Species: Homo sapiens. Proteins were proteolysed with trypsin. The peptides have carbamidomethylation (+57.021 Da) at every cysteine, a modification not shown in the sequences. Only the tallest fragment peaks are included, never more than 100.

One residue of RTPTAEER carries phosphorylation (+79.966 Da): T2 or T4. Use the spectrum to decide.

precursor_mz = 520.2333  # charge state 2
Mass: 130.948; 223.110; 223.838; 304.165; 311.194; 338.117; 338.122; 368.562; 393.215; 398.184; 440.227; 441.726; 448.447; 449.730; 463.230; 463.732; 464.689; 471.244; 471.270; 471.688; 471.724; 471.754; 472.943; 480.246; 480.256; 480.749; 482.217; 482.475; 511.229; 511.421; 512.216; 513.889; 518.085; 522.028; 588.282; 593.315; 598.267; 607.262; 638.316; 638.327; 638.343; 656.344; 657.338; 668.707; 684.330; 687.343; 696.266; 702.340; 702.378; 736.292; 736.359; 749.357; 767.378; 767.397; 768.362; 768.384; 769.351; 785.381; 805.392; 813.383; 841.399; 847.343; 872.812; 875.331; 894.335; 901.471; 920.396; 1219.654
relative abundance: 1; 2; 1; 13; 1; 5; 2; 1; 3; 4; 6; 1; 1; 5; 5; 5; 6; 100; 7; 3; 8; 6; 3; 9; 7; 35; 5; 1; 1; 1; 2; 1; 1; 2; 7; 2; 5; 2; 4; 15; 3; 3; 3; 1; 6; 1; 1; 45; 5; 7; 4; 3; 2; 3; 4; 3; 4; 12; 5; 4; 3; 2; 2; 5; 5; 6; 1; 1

T2 accounts for b2 at 338.122 and y6 at 702.340, which T4 cannot do. Site assignment: T2 (RT[+79.9663]PTAEER).

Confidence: near certain
Ion assignments: 304.165: y2; 702.340: y6; 338.122: b2; 607.262: b5; 736.292: b6; 684.330: y6-H2O; 785.381: y7-H3PO4; 638.327: b6-H3PO4; 767.378: b7-H3PO4; 847.343: b7-H2O; 471.244: prec-H3PO4²⁺; 511.229: prec-H2O²⁺